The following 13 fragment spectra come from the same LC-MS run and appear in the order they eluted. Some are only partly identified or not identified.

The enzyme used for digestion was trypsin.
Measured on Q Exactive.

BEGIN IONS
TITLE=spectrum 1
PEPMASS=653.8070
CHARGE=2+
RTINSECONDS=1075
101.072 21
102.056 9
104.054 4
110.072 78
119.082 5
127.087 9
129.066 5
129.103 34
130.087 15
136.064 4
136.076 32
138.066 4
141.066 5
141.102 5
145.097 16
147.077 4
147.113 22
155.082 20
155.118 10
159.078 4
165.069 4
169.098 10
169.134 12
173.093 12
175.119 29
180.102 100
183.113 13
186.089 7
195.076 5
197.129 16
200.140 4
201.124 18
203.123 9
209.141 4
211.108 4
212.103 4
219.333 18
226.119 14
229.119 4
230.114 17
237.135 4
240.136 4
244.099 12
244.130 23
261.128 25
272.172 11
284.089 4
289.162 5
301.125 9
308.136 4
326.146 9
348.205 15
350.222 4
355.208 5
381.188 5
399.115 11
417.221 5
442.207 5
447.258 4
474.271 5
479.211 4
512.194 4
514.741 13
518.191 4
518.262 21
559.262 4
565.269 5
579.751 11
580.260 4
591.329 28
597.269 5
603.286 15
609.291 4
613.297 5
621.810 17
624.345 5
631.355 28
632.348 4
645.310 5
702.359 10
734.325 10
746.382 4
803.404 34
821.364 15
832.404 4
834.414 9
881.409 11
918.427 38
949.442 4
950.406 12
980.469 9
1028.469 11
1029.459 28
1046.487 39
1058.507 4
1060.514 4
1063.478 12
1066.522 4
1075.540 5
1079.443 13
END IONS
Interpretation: LM[Oxidation]QN[Deamidated]GDLTQNR (prob. 0.99)
Elemental formula: C51H87N17O21S
Peak assignments: y_9 (1046.49); y_8 (918.43); y_7 (803.40); y_1 (175.12); y_5 (631.36); y_9-NH3 (1029.46); b_2 (261.13); Q immonium (101.07); y_4 (518.26); prec-CH4SO++ (621.81); b_2-CH4SO (197.13); y_9-H2O++ (514.74); y_9-H2O (1028.47); y_10++ (597.27); y_3 (417.22); y_2 (289.16); y_10-CH4SO++ (565.27); y_6 (746.38); M immonium (104.05)

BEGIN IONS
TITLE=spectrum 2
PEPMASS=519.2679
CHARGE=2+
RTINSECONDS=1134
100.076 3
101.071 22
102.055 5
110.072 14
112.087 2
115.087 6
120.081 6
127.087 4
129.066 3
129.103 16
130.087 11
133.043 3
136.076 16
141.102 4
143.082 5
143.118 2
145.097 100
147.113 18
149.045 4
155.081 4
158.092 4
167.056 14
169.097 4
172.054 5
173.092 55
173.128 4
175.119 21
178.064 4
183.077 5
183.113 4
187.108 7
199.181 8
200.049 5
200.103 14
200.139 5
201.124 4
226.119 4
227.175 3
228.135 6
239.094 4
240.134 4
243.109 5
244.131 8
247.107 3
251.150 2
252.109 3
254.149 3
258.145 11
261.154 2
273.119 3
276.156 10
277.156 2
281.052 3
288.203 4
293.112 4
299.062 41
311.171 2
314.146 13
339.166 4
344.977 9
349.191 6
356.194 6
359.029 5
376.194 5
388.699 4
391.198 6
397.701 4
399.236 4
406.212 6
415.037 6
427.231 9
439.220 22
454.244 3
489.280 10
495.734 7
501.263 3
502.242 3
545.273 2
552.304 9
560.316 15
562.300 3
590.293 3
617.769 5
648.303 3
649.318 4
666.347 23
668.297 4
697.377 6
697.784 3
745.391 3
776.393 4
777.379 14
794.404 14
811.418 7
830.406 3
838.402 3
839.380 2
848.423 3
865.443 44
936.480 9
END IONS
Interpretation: TAGAAEIYNK (prob. 0.55); or TAAGAEIYNK (prob. 0.45)
Two adjacent residues could be the other way round.
Peak assignments (top candidate): a_2 (145.10); b_2 (173.09); y_8 (865.44); y_5 (666.35); y_1 (147.11); Y immonium (136.08); y_1-H2O (129.10); b_8 (777.38); internal AGA (200.10); y_1-NH3 (130.09); y_9 (936.48); y_2-NH3 (244.13); internal IYN (391.20); y_3-H2O (406.21); E immonium (102.06); b_2-H2O (155.08); y_5-NH3 (649.32); y_8-NH3 (848.42); y_2 (261.15)

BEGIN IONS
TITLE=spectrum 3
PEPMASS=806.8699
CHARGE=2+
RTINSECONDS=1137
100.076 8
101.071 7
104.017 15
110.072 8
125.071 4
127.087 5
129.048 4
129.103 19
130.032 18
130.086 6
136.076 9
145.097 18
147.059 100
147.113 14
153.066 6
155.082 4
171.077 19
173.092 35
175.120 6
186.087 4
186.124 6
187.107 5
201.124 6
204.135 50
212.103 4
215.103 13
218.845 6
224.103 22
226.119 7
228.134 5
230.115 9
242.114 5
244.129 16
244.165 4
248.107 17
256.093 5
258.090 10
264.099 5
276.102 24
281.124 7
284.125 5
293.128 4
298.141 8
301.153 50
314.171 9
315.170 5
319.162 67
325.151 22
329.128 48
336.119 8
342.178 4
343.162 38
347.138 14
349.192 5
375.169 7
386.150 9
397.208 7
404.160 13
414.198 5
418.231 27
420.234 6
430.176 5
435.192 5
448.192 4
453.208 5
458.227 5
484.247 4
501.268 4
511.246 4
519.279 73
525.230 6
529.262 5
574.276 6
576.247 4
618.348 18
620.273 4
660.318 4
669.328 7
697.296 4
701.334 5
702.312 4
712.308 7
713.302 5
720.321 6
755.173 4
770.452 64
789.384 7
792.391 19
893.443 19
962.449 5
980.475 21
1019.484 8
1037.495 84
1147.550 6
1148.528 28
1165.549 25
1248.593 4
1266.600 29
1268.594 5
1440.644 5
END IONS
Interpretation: ATC[Propionamide]TQGSTC[Propionamide]VTVDGK (prob. 0.99)
Elemental formula: C63H109N19O26S2 | Cleavage: one end was not made by the enzyme
Peak assignments: y_10 (1037.50); y_5 (519.28); y_3 (319.16); y_2 (204.14); y_3-H2O (301.15); b_3-H2O (329.13); b_2 (173.09); y_12 (1266.60); y_11-NH3 (1148.53); y_4 (418.23); y_11 (1165.55); internal TC[Propionamide] (276.10); y_9 (980.48); y_7 (792.39); y_8 (893.44); y_1-H2O (129.10); y_6 (618.35); a_2 (145.10); internal TC[Propionamide]-CO (248.11); y_1 (147.11); b_3 (347.14); internal C[Propionamide]TQ (404.16); internal VD (215.10); internal TC[Propionamide]-H2O (258.09); internal C[Propionamide]TQ-H2O (386.15); internal TQ (230.12); y_10-H2O (1019.48); Q immonium (101.07); y_13-NH3++ (712.31); internal TC[Propionamide]V (375.17); y_2-H2O (186.12); y_11-H2O++ (574.28); y_1-NH3 (130.09); y_11-H2O (1147.55); internal VT (201.12); y_2-NH3 (187.11); y_13 (1440.64); b_4-H2O (430.18); b_4 (448.19); y_12-H2O (1248.59); internal QG (186.09); b_2-H2O (155.08); internal TQ-H2O (212.10); y_5-H2O (501.27); b_5 (576.25)

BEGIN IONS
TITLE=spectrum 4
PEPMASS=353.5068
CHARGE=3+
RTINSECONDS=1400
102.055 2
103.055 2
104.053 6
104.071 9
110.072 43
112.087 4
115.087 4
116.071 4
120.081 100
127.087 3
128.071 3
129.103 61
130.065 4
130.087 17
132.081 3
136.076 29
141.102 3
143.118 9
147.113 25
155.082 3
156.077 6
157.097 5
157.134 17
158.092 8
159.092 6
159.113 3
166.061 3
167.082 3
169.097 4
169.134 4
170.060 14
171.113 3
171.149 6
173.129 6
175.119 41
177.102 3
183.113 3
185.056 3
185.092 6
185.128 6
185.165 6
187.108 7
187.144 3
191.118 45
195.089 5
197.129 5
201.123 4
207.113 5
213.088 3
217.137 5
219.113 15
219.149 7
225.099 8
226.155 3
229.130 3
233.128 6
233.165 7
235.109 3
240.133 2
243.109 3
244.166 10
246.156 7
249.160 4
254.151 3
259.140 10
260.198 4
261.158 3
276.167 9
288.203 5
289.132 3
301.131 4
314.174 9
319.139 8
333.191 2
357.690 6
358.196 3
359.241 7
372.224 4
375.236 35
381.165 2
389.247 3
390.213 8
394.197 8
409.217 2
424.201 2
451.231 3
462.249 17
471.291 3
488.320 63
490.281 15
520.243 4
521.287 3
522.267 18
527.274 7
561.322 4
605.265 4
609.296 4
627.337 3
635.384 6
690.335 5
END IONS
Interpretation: GVDPYHGWK (prob. 0.95)
Elemental formula: C50H67N13O13 | Cleavage: one end was not made by the enzyme
Peak assignments: a_2 (129.10); H immonium (110.07); Y immonium (136.08); y_1 (147.11); y_1-NH3 (130.09); y_6++ (394.20); y_3 (390.21); y_4 (527.27); W immonium (159.09); b_2 (157.10); y_5 (690.34); y_2 (333.19); internal HGW (381.17)

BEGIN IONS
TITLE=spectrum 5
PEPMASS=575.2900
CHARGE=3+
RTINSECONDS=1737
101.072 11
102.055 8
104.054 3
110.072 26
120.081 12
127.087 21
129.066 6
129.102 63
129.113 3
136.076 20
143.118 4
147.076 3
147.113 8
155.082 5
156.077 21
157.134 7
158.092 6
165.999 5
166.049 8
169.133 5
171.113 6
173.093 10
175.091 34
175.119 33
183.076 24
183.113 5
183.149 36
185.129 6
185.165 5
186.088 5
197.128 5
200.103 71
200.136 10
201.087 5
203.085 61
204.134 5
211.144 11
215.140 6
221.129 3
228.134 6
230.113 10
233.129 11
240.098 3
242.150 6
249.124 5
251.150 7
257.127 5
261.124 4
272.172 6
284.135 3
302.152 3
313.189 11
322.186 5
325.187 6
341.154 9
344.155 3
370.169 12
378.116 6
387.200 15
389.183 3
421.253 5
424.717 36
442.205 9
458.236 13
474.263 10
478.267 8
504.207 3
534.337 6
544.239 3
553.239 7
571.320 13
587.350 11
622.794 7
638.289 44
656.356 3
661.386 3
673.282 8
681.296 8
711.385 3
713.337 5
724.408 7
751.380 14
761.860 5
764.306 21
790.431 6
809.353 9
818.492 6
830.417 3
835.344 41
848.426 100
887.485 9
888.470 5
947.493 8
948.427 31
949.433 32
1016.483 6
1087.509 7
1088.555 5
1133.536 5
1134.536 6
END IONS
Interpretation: AKPYQDMYHLAVER picked at isotope +3 (prob. 0.65); or AKPYQ[Deamidated]DMYHLAVER picked at isotope +2 (prob. 0.10)
The 1 Da shift has two readings: isotope or deamidation.
Peak assignments (top candidate): y_1 (175.12); H immonium (110.07); Y immonium (136.08); Q immonium (101.07); y_5 (587.35); b_2 (200.14); y_4 (474.26); E immonium (102.06); y_6 (724.41); y_10-NH3++ (622.79); y_1-NH3 (158.09); y_9 13C (1134.54); b_2-NH3 (183.11); y_9 (1133.54); R immonium (129.11); M immonium (104.05)

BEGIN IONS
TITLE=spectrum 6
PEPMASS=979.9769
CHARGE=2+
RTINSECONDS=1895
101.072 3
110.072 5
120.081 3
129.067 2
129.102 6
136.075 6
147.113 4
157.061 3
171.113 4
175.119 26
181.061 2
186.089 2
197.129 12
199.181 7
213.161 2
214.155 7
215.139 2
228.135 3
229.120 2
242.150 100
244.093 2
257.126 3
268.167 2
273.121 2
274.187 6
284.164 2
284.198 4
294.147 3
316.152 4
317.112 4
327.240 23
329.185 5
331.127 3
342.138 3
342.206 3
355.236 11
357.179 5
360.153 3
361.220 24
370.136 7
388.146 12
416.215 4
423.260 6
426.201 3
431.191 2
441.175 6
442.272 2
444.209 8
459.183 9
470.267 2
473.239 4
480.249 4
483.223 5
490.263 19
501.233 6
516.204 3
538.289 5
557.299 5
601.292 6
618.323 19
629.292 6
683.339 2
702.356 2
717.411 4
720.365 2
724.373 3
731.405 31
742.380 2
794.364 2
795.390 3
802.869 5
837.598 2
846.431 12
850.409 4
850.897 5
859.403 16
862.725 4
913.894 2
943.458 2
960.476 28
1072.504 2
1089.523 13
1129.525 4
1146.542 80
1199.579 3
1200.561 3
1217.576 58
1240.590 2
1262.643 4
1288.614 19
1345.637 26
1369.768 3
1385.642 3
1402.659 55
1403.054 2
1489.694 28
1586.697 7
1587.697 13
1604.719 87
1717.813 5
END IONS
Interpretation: AGLIN[Deamidated]SGGAAGENDLQESVR (prob. 0.99)
Elemental formula: C79H131N25O33
Peak assignments: b_3 (242.15); y_16 (1604.72); y_10 (1146.54); y_11 (1217.58); y_14 (1402.66); y_6 (731.41); y_15 (1489.69); y_8 (960.48); y_1 (175.12); y_13 (1345.64); y_3 (361.22); a_4 (327.24); y_5 (618.32); y_12 (1288.61); y_4 (490.26); y_17++ (859.40); y_9 (1089.52); y_16-NH3 (1587.70); y_7 (846.43); b_4 (355.24); internal QESV (444.21); y_16-H2O (1586.70); a_3 (214.16); y_2 (274.19); y_5-NH3 (601.29); internal DLQ (357.18); y_16++ (802.87); y_17 (1717.81); b_6 (557.30); y_17-NH3++ (850.90); y_10-NH3 (1129.53); y_17-H2O++ (850.41); internal N[Deamidated]SGG (317.11); internal GL (171.11); y_4-NH3 (473.24); internal GLI (284.20); internal IN[Deamidated]S (316.15); y_14-NH3 (1385.64); y_11-NH3 (1200.56); a_2 (101.07); internal LIN[Deamidated] (342.21); b_10-H2O (795.39); internal GGAA (257.13); y_11-H2O (1199.58); b_9-H2O (724.37); y_8-NH3 (943.46); internal GGA (186.09); internal IN[Deamidated] (229.12); b_9 (742.38); internal EN (244.09); internal SGGA (273.12); b_2 (129.07); b_5 (470.27); y_9-NH3 (1072.50)

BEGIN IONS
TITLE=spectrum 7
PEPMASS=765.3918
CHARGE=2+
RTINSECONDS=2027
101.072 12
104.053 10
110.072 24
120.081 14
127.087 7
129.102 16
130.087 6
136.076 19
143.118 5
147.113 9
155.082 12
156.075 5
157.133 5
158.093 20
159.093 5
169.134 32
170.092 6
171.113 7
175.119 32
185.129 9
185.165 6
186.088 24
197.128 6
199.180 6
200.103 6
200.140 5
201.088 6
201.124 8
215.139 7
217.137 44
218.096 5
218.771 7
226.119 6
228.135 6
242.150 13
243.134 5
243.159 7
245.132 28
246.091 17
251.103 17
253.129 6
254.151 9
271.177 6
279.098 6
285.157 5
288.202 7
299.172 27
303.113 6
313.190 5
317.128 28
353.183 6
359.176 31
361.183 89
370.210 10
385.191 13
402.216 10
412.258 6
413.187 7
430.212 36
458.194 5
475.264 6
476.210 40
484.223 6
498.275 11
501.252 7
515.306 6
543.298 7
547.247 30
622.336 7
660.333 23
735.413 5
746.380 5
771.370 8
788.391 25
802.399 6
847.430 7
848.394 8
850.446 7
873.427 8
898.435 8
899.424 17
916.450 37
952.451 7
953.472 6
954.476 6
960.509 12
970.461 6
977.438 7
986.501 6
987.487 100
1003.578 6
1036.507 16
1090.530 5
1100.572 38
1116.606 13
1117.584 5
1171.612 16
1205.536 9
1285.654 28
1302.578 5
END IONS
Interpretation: IMNALAQQLAN[Deamidated]GER (prob. 0.99)
Elemental formula: C63H108N20O22S
Peak assignments: y_9 (987.49); y_3 (361.18); a_2 (217.14); y_4 (476.21); y_10 (1100.57); y_8 (916.45); b_4 (430.21); y_1 (175.12); b_3 (359.18); y_5 (547.25); y_12 (1285.65); internal MNA (317.13); b_2 (245.13); internal NAL (299.17); y_7 (788.39); internal NA (186.09); y_6 (660.33); y_1-NH3 (158.09); internal MN (246.09); y_8-NH3 (899.42); y_11 (1171.61); internal QL (242.15); Q immonium (101.07); a_4 (402.22); internal QQL (370.21); M immonium (104.05); internal AL (185.13); y_7-NH3 (771.37); y_8-H2O (898.44); b_4-NH3 (413.19); b_5 (543.30); internal AQ (200.10); a_5 (515.31); y_9-NH3 (970.46); internal AL-CO (157.13); internal MN-CO (218.10); internal LAQ (313.19)

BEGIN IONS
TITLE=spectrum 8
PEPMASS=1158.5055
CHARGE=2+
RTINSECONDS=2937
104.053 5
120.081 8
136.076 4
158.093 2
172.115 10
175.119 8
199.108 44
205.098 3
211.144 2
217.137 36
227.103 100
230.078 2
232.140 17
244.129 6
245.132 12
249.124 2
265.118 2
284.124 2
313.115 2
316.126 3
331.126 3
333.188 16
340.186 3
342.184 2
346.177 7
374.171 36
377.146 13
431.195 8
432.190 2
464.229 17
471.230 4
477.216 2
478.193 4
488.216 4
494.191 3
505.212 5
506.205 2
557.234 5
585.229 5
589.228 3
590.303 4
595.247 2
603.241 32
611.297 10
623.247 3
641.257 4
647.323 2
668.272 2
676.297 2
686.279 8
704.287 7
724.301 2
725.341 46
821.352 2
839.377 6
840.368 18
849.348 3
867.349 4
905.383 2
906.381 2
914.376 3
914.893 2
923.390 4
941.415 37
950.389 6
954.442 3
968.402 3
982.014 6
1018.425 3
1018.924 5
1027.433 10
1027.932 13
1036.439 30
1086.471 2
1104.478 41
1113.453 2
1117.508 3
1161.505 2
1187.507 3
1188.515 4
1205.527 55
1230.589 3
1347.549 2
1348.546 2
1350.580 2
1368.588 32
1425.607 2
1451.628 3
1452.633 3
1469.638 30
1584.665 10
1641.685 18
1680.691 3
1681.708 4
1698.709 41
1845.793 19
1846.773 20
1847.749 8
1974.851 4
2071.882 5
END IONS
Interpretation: MLPEFGGDTYTYTDNFMTGR (prob. 0.99)
Elemental formula: C102H146N24O34S2 | Cleavage: one end was not made by the enzyme
Peak assignments: internal PE (227.10); y_10 (1205.53); y_6 (725.34); internal PE-CO (199.11); y_9 (1104.48); y_15 (1698.71); y_8 (941.42); a_2 (217.14); internal PEF (374.17); internal PEFGGD (603.24); y_11 (1368.59); y_18++ (1036.44); y_12 (1469.64); y_16 (1845.79); y_14 (1641.69); y_7 (840.37); y_2 (232.14); y_4 (464.23); y_3 (333.19); y_18-NH3++ (1027.93); internal DNF (377.15); b_2 (245.13); y_5 (611.30); y_13 (1584.67); y_18-H2O++ (1027.43); internal PEFG (431.20); y_1 (175.12); F immonium (120.08); M immonium (104.05); y_18 (2071.88); internal PEFGG (488.22); internal TDNF (478.19); y_16++ (923.39); y_15-H2O 13C (1681.71); Y immonium (136.08); y_10-H2O 13C (1188.52); b_4 (471.23); y_10-H2O (1187.51); y_15-H2O (1680.69); y_12-H2O 13C (1452.63); internal YTDN (494.19); y_12-H2O (1451.63); internal FG (205.10); internal LPE (340.19); internal TDN (331.13); y_11-H2O (1350.58); y_14++ (821.35); b_3 (342.18); internal LP (211.14); y_1-NH3 (158.09); internal TY (265.12); y_9-H2O (1086.47); internal DN (230.08); internal TDN-H2O (313.12)

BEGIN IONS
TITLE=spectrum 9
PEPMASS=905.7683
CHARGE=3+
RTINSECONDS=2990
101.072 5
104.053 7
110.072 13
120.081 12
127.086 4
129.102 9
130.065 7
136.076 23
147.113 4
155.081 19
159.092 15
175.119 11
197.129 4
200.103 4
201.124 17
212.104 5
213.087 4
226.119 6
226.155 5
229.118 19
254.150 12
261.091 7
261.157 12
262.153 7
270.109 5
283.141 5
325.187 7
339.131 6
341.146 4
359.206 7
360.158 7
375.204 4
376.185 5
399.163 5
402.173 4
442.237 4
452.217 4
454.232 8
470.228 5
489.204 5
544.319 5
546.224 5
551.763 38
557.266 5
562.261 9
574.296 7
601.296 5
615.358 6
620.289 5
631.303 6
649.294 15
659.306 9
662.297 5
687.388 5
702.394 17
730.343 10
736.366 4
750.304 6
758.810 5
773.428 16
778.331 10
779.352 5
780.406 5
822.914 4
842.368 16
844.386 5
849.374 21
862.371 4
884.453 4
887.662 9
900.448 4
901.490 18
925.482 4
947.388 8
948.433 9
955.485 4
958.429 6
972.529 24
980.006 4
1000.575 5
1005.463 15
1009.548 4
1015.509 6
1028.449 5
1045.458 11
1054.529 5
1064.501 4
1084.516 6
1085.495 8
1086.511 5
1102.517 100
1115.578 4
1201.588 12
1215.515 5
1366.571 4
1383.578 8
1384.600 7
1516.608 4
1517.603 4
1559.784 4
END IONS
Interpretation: DLMEGLANNSPNGSIVPGVAESWDNK picked at isotope +1 (prob. 0.85); or DLMEGLANNSPN[Deamidated]GSIVPGVAESWDNK (prob. 0.15)
The 1 Da shift has two readings: isotope or deamidation.
Elemental formula: C115H180N32O42S
Peak assignments (top candidate): y_10 (1102.52); y_10++ (551.76); y_7 (849.37); b_2 (229.12); internal PG (155.08); a_2 (201.12); y_9 (1005.46); y_5 (649.29); W immonium (159.09); y_2 (261.16); internal VPG (254.15); y_11 (1201.59); b_10 (1045.46); b_7 (730.34); y_6 (778.33); y_1-H2O (129.10); y_8 (948.43); b_6 (659.31); y_4 (562.26); internal PGVAE (454.23); y_10-NH3 (1085.50); b_14-NH3 (1383.58); internal PGVA (325.19); M immonium (104.05); internal ME (261.09); b_3 (360.16); y_10-H2O (1084.52); b_9 (958.43); b_4 (489.20); y_11++ (601.30); b_8 (844.39); internal PN (212.10); b_5 (546.22); y_3 (376.19); y_1 (147.11); internal VP (197.13); internal PG-CO (127.09)

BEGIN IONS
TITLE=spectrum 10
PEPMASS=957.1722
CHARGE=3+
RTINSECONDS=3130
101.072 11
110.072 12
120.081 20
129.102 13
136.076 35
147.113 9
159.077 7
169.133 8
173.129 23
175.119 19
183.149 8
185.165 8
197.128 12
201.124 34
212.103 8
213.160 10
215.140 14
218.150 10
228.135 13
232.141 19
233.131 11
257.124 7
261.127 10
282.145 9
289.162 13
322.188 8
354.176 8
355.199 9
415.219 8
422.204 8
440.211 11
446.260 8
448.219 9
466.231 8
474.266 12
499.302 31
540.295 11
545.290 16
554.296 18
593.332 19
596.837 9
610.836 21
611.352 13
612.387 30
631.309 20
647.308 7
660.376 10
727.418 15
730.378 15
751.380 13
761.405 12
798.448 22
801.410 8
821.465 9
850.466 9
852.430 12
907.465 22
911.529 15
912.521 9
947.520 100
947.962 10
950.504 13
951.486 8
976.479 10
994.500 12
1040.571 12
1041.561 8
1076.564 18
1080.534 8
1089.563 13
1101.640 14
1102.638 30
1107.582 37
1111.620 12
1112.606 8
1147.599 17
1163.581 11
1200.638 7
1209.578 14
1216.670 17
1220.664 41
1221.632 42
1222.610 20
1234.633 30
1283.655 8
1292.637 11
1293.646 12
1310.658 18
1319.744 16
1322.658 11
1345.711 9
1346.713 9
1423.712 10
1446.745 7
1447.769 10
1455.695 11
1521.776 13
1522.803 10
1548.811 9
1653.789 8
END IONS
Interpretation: VGALESGHGVSLLVSDISAEPGTVFEVAK picked at isotope +1 (prob. 0.99)
Elemental formula: C127H206N32O43
Peak assignments: y_9 (947.52); b_13 (1220.66); b_12 (1107.58); y_2-NH3 (201.12); y_12 (1234.63); b_10 (907.47); b_13++ (610.84); F immonium (120.08); internal PGTVFE (631.31); y_5 (593.33); y_10 (1076.56); b_12++ (554.30); y_11 (1147.60); b_14 (1319.74); b_12-H2O++ (545.29); b_3 (228.14); b_16 (1521.78); a_2 (129.10); b_12-H2O (1089.56); b_8 (751.38); H immonium (110.07); b_16++ (761.41); b_11 (994.50); y_9++ (474.27); y_2 (218.15); b_11-H2O (976.48); b_14++ (660.38); internal PGTV (355.20); y_1 (147.11); y_8 (850.47); internal LVSD (415.22); y_4 (446.26)

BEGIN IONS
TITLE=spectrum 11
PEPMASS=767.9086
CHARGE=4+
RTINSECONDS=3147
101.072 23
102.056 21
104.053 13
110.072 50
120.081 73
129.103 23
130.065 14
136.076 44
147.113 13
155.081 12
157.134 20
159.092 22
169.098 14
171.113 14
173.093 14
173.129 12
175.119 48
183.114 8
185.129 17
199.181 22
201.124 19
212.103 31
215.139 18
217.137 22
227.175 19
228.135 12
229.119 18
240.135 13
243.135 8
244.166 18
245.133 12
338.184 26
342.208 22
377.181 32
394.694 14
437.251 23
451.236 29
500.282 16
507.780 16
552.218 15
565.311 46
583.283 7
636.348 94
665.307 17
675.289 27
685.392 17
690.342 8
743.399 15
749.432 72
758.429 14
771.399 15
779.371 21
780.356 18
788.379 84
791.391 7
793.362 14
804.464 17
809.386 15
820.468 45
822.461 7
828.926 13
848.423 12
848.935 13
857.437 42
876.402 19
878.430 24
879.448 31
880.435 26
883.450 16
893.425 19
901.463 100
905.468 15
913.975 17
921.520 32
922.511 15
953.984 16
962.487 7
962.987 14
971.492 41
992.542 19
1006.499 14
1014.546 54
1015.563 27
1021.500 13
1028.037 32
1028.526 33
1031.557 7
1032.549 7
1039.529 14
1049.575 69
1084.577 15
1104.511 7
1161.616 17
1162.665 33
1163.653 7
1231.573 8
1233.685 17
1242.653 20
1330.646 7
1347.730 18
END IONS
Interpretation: TDKGDSALLLIDLGN[Deamidated]GHNALGATALAQVYR (prob. 0.85); or TDKGDSALLLIDLGNGHN[Deamidated]ALGATALAQVYR (prob. 0.10)
These differ only in where the modification sits.
Elemental formula: C133H218N38O45
Peak assignments (top candidate): b_9 (901.46); y_5 (636.35); b_8 (788.38); y_6 (749.43); y_10 (1049.58); b_10 (1014.55); H immonium (110.07); y_1 (175.12); y_4 (565.31); y_7 (820.47); Y immonium (136.08); y_17++ (857.44); y_19++ (971.49); y_11 (1162.67); y_8 (921.52); y_20++ (1028.04); b_9++ (451.24); b_7 (675.29); y_2 (338.18); y_3 (437.25); Q immonium (101.07); internal LL-CO (199.18); b_12 (1242.65); internal AL-CO (157.13); internal ID-CO (201.12); y_9 (992.54); internal LL (227.18); y_13 (1347.73); internal ID (229.12); internal AL (185.13); y_12 (1233.69); y_18++ (913.98); b_19++ (953.98); b_9-H2O (883.45); b_10++ (507.78); y_18-NH3++ (905.47); y_21++ (1084.58); b_3++ (173.09); b_8++ (394.69); internal LG (171.11); y_19-NH3++ (962.99); y_16++ (828.93); y_17-NH3++ (848.94); internal QV (228.14); y_17-H2O++ (848.42); y_10-NH3 (1032.55); y_19-H2O++ (962.49); y_10-H2O (1031.56); y_24+++ (822.46)

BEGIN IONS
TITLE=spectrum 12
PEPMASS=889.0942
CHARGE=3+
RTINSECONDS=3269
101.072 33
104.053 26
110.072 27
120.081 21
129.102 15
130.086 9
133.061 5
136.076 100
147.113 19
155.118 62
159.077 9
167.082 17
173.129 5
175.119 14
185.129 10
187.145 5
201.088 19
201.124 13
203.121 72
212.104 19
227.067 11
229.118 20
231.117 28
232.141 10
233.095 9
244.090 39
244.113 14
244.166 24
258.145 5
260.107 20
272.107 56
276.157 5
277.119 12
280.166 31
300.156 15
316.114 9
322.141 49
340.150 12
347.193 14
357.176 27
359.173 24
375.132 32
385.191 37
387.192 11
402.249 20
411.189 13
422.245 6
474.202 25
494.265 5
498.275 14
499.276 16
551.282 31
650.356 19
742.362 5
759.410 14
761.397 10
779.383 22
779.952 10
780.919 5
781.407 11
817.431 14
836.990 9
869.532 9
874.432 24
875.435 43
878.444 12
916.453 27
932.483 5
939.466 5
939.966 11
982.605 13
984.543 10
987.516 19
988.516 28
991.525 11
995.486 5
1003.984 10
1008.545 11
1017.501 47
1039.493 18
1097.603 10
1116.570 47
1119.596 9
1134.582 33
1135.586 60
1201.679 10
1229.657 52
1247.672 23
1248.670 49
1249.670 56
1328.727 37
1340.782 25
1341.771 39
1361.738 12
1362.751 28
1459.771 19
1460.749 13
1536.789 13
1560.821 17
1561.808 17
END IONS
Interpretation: VMQDLAEEGMTMVIVTHEVGFAEK picked at isotope +1 (prob. 0.99)
Elemental formula: C115H186N28O38S3
Peak assignments: a_2 (203.12); y_11 (1229.66); y_10 (1116.57); y_9 (1017.50); y_12 (1328.73); Q immonium (101.07); internal MQD (375.13); y_5 (551.28); b_2 (231.12); y_8 (916.45); internal QDL (357.18); H immonium (110.07); M immonium (104.05); b_4 (474.20); b_3 (359.17); y_7 (779.38); F immonium (120.08); y_6 (650.36); y_1 (147.11); y_13 (1459.77); y_19++ (1039.49); y_14 (1560.82); internal DLA (300.16); y_1-H2O (129.10); y_3 (347.19); y_17++ 13C (939.97); y_7-H2O (761.40); y_18++ (1003.98); y_1-NH3 (130.09); internal EEG (316.11); y_17++ (939.47); y_4 (494.27); y_18-NH3++ (995.49); y_2 (276.16); y_14++ (780.92); y_2-H2O (258.15)

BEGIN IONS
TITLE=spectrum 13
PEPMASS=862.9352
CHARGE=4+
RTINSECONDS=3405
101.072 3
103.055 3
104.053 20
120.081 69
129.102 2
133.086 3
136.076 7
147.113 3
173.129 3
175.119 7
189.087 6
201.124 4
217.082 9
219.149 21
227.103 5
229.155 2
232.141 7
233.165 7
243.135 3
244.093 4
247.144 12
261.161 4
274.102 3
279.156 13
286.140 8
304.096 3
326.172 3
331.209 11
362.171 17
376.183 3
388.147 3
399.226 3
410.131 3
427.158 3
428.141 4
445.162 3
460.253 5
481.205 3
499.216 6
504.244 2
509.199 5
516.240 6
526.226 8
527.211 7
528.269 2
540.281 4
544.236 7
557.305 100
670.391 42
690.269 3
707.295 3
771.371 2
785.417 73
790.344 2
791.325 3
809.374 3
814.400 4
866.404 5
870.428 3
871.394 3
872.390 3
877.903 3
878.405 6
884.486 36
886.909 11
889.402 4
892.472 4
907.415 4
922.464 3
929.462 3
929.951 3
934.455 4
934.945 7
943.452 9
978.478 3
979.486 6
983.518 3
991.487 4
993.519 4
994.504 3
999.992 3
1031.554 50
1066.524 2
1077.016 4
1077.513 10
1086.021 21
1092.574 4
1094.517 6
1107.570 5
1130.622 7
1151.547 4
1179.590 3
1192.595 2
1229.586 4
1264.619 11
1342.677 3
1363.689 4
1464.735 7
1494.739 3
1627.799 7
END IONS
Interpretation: SEGNGVYTVGITEHAQELLGDM[Oxidation]VFVDLPEVGR picked at isotope +1 (prob. 0.90)
Elemental formula: C150H235N39O52S
Peak assignments: y_5 (557.31); y_7 (785.42); F immonium (120.08); y_9 (1031.55); y_6 (670.39); y_8 (884.49); internal VF-CO (219.15); b_21++ (1086.02); M immonium (104.05); internal FVD (362.17); y_5++ (279.16); internal VF (247.14); y_3 (331.21); b_17++ (886.91); b_11 (1077.51); b_2 (217.08); b_18++ (943.45); internal LGD (286.14); b_6-H2O (526.23); y_10 (1130.62); b_6 (544.24); b_18-NH3++ (934.95); b_6-NH3 (527.21); y_2 (232.14); y_1 (175.12); Y immonium (136.08); a_2 (189.09); a_6 (516.24); b_17-H2O++ 13C (878.41); internal PE (227.10); y_4 (460.25); y_5-NH3 (540.28); b_9-H2O (889.40); b_5-NH3 (428.14); internal TV (201.12); b_9 (907.42); b_21-H2O++ (1077.02); b_19-NH3++ (991.49); internal TV-CO (173.13); internal LLGD (399.23); internal DLP (326.17); b_4 (388.15); b_17-H2O++ (877.90); b_7-NH3 (690.27); b_5-H2O (427.16); b_19++ (999.99); b_7 (707.30); b_3 (274.10); b_8-NH3 (791.33); internal EL (243.14); Q immonium (101.07); b_8-H2O (790.34)